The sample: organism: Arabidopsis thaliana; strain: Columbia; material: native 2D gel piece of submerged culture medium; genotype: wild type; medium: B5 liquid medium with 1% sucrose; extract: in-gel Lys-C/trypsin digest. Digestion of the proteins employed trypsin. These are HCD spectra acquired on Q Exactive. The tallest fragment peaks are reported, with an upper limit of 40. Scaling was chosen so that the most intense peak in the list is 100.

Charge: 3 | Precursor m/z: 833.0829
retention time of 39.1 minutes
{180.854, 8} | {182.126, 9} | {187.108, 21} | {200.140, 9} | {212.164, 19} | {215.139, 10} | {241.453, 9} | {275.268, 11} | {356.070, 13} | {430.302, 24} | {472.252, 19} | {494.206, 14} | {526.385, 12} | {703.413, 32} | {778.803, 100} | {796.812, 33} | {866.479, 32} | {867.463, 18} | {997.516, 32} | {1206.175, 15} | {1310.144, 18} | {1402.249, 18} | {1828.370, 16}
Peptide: NPLFIVWNEDNSAMYC[Carbamidomethyl]LGILK
Reliability: strong, 90%
Other contenders: n/a
Modified residues: carbamidomethylation on C16
Chemical formula: C114H173N27O32S2
Calculated mass: 2496.2181 Da
Bond coverage: 5 of 20
Order taken from the database: N1-F4, I5-A13, C16-L17, G18-K21
What each peak is: 430.30: y4 | 472.25: b4 | 494.21: int YC[Carbamidomethyl]LG | 703.41: y6 | 866.48: y7 | 997.52: y8